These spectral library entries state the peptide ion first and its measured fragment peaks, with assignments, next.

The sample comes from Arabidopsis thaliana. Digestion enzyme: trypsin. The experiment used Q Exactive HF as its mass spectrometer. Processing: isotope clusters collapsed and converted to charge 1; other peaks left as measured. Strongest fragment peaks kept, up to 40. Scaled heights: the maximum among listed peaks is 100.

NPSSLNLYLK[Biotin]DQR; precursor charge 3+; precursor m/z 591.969
[136.076, 85] Imm-Y,[175.119, 12] y1,[212.103, 6] b2,[221.092, 6],[227.085, 6],[228.134, 6] int. LN,[233.165, 32],[248.161, 13],
[249.160, 7],[261.160, 12],[286.150, 7] y2-NH3,[303.178, 63] y2,[310.158, 48],[375.204, 7],[418.204, 46] y3,[470.206, 6] int. K[Biotin]D,
[481.240, 6] b5-H2O,[499.251, 11] b5,[567.278, 11],[583.291, 6] int. LK[Biotin]D,[595.287, 5] b6-H2O,[596.270, 7] b6-NH3,[612.331, 5] int. PSSLNL,[613.293, 30] b6,
[639.342, 5],[692.323, 5],[698.377, 5],[708.364, 4] b7-H2O,[709.355, 14] b7-NH3,[726.379, 37] b7,[737.381, 14],[772.377, 93] y4,
[808.417, 8],[849.483, 41],[872.410, 4] b8-NH3,[885.461, 100] y5,[889.432, 5],[922.468, 18],[923.458, 8],[1048.525, 34] y6
Confidence: fairly confident

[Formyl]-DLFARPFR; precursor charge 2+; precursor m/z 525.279
[84.081, 2],[86.097, 17] Imm-L/I,[110.072, 2],[120.081, 9] Imm-F,[129.102, 2],[130.087, 1],[136.076, 5],[147.113, 2],
[173.129, 1],[175.119, 5] y1,[201.123, 2],[228.133, 2],[249.159, 2],[260.197, 1],[388.715, 1] y6-NH3²⁺,[404.180, 1] b3,
[419.240, 3] y3,[516.278, 1] precursor-H2O²⁺,[558.317, 2] y4-NH3,[629.352, 6] y5-NH3,[631.318, 1] b5,[776.419, 2] y6-NH3,[847.447, 1] a7,[875.446, 1] b7,
[906.530, 22] y7,[1049.553, 100] precursor,[1295.715, 2],[1458.769, 1]
Confidence: fairly confident